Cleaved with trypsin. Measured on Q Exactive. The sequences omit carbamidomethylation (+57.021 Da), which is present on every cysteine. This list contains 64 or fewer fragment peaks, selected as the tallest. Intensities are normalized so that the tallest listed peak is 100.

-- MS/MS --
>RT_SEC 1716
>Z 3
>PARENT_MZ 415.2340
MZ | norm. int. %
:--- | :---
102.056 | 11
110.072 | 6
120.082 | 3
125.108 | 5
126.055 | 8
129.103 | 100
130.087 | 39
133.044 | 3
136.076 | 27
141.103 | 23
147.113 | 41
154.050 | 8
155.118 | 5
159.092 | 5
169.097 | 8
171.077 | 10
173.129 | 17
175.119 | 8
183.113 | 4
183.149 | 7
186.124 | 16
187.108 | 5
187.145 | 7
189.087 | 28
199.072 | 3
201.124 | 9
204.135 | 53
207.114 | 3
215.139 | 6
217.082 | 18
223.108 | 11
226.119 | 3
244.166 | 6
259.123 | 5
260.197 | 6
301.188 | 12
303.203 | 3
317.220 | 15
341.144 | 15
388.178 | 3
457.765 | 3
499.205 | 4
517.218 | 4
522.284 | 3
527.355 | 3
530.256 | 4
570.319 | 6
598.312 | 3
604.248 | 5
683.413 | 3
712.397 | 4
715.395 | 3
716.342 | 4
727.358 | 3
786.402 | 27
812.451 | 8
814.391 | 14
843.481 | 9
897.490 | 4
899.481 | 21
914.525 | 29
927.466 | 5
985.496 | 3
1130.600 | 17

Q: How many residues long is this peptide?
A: It has 11 residues.

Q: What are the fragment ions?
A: Imm-E (102.056); y1-H2O+ (129.103); y1-NH3+ (130.087); Imm-C(cam) (133.044); y1+ (147.113); a2+ (173.129); b2-H2O+ (183.113); y2-H2O+ (186.124); y2-NH3+ (187.108); b2+ (201.124); y2+ (204.135); y3+ (317.220); internal-ACR (388.178); y8++ (457.765); internal-EACR (517.218); y9++ (522.284); y5+ (527.355); b7+ (814.391); y7+ (843.481); y8-NH3+ (897.490); a8+ (899.481); y8+ (914.525); b8+ (927.466); y10+ (1130.600)

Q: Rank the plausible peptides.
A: LSEACRPILGK (confidence 99%)

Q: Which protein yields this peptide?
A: BCCT family transporter (FUT82_13855, A0A0B7GQH4, Treponema phagedenis), residues 175 to 185.